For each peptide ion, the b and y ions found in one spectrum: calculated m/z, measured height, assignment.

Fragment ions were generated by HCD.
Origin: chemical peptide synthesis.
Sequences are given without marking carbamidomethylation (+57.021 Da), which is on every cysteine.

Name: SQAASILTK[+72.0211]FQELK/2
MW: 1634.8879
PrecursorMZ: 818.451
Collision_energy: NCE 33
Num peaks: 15
147.113 273 y1
216.098 999 b2
260.197 196 y2
287.135 514 b3
358.172 119 b4
389.239 60 y3
517.298 94 y4
664.366 305 y5
864.483 231 y6
965.530 472 y7
1078.614 511 y8
1191.698 195 y9
1278.730 328 y10
1349.767 164 y11
1420.805 202 y12

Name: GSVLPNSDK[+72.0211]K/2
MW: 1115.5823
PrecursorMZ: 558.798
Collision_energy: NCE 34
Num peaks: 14
145.061 14 b2
147.113 58 y1
244.129 274 b3
347.229 204 y2
357.213 27 b4
380.695 178 y6²⁺
437.237 30 y7²⁺
462.256 34 y3
549.288 87 y4
655.341 5 b7
663.331 94 y5
760.384 999 y6
873.468 127 y7
972.536 10 y8

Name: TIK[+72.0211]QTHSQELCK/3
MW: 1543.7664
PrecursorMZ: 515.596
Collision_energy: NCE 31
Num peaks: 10
147.113 999 y1
215.139 639 b2
275.139 19 y4²⁺
339.168 7 y5²⁺
498.759 170 b8²⁺
501.737 400 y8²⁺
543.314 20 b4
563.280 11 b9²⁺
781.420 5 b6
1125.553 59 b9

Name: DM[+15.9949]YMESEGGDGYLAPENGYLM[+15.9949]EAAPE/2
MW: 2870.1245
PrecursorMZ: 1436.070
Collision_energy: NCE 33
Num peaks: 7
245.113 999 y2
263.070 102 b2
316.150 77 y3
426.133 116 b3
557.173 41 b4
686.216 38 b5
902.291 29 b7

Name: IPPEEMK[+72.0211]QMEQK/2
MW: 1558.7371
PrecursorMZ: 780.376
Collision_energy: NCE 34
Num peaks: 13
147.113 260 y1
211.144 155 b2
275.171 73 y2
535.254 74 y4
663.313 102 y5
675.307 258 y10²⁺
723.834 999 y11²⁺
863.429 73 y6
994.470 86 y7
1123.512 108 y8
1252.555 83 y9
1349.608 585 y10
1446.660 48 y11

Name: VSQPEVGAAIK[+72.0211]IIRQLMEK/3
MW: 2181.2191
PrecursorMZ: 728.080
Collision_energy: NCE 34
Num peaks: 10
147.113 66 y1
187.108 45 b2
315.166 17 b3
412.219 46 b4
541.262 27 b5
640.330 59 b6
697.352 972 b7
768.389 999 b8
839.426 52 b9
952.510 242 b10

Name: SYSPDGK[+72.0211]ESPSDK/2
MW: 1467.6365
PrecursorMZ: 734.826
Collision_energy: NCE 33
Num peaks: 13
147.113 321 y1
251.103 747 b2
262.140 115 y2
338.135 161 b3
446.225 523 y4
533.257 538 y5
566.262 999 y10²⁺
609.778 255 y11²⁺
662.299 325 y6
919.437 527 y8
1034.464 466 y9
1131.516 795 y10
1218.548 378 y11

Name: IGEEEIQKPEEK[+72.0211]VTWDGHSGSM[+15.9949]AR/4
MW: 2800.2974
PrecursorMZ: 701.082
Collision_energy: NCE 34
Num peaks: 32
171.113 736 b2
175.119 692 y1
300.155 410 b3
381.172 160 y7²⁺
409.682 287 y8²⁺
429.198 150 b4
467.196 103 y9²⁺
537.245 235 y5
558.241 246 b5
560.235 166 y10²⁺
610.759 357 y11²⁺
624.277 601 y6
625.616 152 y16³⁺
660.294 191 y12²⁺
668.314 250 y17³⁺
748.695 120 y19³⁺
760.352 138 y13²⁺
761.336 167 y7
818.357 394 y8
824.873 71 y14²⁺
834.724 138 y21³⁺
876.403 113 b23³⁺
889.394 77 y15²⁺
896.745 362 y23³⁺
933.384 381 y9
937.921 999 y16²⁺
1001.968 233 y17²⁺
1065.997 65 y18²⁺
1119.464 331 y10
1220.511 445 y11
1282.616 59 b11
1319.580 145 y12

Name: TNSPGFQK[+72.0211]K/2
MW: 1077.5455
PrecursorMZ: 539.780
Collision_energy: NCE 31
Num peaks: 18
147.113 185 y1
216.098 999 b2
303.130 266 b3
311.682 20 y4²⁺
340.192 41 y5²⁺
347.229 175 y2
388.719 601 y6²⁺
432.235 146 y7²⁺
475.287 84 y3
489.256 23 y8²⁺
604.273 33 b6
622.356 139 y4
679.377 333 y5
732.331 5 b7
776.430 947 y6
863.462 501 y7
932.447 5 b8
977.505 14 y8